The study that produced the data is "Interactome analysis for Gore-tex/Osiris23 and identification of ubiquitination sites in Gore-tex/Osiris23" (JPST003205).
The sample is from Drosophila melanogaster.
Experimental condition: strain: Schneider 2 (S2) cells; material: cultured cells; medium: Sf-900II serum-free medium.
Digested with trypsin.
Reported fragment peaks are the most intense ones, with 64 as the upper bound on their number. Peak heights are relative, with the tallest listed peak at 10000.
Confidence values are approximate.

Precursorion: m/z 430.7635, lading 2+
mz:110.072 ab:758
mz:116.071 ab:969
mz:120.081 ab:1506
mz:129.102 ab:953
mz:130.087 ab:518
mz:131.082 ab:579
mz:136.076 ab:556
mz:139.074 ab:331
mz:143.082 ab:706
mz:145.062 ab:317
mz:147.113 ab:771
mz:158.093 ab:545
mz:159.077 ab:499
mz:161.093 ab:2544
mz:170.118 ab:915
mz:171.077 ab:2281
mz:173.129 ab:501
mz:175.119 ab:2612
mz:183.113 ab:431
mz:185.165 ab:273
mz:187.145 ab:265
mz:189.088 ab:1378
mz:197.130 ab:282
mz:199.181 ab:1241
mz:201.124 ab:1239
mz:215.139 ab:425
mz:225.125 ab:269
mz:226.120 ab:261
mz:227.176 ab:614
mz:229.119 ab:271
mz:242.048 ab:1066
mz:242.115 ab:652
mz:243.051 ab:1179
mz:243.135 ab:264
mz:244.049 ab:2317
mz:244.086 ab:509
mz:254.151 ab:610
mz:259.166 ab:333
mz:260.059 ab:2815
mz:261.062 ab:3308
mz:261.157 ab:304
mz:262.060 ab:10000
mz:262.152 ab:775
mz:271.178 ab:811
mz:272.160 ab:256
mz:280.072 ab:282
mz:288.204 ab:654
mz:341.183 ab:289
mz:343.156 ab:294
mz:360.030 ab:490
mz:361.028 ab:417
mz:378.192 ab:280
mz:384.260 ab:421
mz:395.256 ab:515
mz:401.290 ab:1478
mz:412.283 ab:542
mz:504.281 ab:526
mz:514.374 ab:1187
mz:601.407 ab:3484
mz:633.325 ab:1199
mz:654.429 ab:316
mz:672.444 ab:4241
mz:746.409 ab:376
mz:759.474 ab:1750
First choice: TSATIIVR
Estimated confidence: 90%
Modified residues: none
Molecular formula: C37H69N11O12
Calculated mass: 859.5127 Da
Mass error: -0.3 ppm
Share of listed intensity explained: 29%
Bond coverage: 4 of 7
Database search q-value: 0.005
Neutral mass: 859.512 Da
Peaks accounted for:
158.093 → y1-NH3
161.093 → a2
171.077 → b2-H2O
175.119 → y1
189.088 → b2
242.115 → b3-H2O
601.407 → y5
654.429 → y6-H2O
672.444 → y6
759.474 → y7